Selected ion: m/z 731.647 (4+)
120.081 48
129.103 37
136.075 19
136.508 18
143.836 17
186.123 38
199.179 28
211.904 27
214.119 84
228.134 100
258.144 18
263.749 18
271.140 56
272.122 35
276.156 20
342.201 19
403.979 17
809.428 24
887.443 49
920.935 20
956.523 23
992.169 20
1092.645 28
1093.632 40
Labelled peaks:
276.156	y2
887.443	y8
228.134	b2
129.103	y1-H2O
258.144	y2-H2O
271.140	internal AQA
342.201	internal DIL
120.081	imm. F
Match: LNIAQAIFEKPDILLLDEPTNAIDEK (confidence 60%)

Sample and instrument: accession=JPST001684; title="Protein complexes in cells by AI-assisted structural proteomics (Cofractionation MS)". The sample derives from Bacillus subtilis subsp. subtilis str. 168. Experimental condition: strain: 168. The proteins were cleaved with trypsin. Instrument for these spectra: Q Exactive.